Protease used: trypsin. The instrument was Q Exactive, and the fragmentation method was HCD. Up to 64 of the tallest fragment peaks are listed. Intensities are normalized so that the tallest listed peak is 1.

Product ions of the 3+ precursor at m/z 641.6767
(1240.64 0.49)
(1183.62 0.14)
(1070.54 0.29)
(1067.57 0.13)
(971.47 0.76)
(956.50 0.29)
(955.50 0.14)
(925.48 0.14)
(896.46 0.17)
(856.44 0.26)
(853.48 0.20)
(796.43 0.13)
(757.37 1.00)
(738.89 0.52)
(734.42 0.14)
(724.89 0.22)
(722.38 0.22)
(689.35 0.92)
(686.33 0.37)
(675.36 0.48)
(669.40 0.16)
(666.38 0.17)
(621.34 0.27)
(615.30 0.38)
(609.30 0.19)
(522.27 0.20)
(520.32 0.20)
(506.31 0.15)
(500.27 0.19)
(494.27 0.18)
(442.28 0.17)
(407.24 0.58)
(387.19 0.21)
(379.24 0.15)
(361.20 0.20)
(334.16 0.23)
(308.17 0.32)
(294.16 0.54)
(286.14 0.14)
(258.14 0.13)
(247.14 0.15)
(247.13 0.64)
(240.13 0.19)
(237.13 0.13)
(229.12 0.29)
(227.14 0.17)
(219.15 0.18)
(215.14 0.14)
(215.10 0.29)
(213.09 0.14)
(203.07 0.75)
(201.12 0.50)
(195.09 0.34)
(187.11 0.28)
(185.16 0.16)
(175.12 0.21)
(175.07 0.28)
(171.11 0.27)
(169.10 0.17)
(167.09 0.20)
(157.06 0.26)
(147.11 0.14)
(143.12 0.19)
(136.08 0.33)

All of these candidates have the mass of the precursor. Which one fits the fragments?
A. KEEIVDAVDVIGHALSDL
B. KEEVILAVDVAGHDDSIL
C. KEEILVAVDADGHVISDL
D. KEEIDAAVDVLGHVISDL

D: KEEIDAAVDVLGHVISDL. The number of matched b and y ions is 7 for A, 4 for B, 10 for C and 18 for D.

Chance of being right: 99%
Peak labels: 143.12 = AV-CO internal; 167.09 = GH-CO internal; 171.11 = AV internal; 175.07 = SD-CO internal; 187.11 = VD-CO internal; 195.09 = GH internal; 201.12 = IS internal; 203.07 = SD internal; 215.10 = VD internal; 229.12 = y2-H2O; 237.13 = HV internal; 240.13 = b2-H2O; 247.13 = y2; 258.14 = b2; 286.14 = AVD internal; 294.16 = GHV internal; 308.17 = LGH internal; 334.16 = y3; 387.19 = b3; 407.24 = VLGH internal; 500.27 = b4; 615.30 = b5; 686.33 = b6; 689.35 = b13++; 722.38 = y7-H2O; 738.89 = b14++; 757.37 = b7; 853.48 = y8; 856.44 = b8; 896.46 = b17++; 971.47 = b9; 1067.57 = y10; 1070.54 = b10; 1183.62 = b11; 1240.64 = b12